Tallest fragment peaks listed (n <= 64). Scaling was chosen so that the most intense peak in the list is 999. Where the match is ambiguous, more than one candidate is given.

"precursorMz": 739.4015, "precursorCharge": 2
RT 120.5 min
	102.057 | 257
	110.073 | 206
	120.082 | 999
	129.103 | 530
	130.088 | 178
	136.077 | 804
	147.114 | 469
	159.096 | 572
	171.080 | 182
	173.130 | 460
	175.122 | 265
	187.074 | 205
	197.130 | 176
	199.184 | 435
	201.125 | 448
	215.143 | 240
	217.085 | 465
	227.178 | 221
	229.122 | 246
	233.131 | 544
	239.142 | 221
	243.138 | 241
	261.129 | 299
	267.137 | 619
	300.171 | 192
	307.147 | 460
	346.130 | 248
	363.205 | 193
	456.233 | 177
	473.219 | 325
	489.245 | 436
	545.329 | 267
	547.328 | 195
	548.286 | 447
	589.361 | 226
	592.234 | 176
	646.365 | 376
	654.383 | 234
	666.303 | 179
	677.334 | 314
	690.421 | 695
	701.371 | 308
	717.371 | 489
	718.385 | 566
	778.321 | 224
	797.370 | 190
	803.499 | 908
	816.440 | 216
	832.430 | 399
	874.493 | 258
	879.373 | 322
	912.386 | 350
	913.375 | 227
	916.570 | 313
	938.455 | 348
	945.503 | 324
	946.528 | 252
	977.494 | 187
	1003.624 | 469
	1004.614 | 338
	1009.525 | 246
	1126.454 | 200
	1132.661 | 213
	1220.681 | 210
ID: TDEESILTLLTSR
ID confidence: very strong
Other contenders: nothing close
Modified residues: none | Calculated mass: 1476.7672 Da | Precursor mass error: +14.4 ppm | Explained intensity: 19% | Bonds covered: 9 of 12 | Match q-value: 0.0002 | Protein: Annexin A5 (ANXA5, P08758) | Species: Homo sapiens | Precursor neutral mass: 1476.788 Da | Stretches of unproven order: T1-D2, T11-S12
Marked peaks: 175.122 [y1+], 363.205 [y3+], 589.361 [y5+], 690.421 [y6+], 803.499 [y7+], 916.570 [y8+], 1003.624 [y9+], 1132.661 [y10+], 217.085 [b2+], 346.130 [b3+], 102.057 [Imm-E]

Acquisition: Sample species: Homo sapiens. Protease for the digest: trypsin. Precursors were fragmented using HCD; instrument: Q Exactive.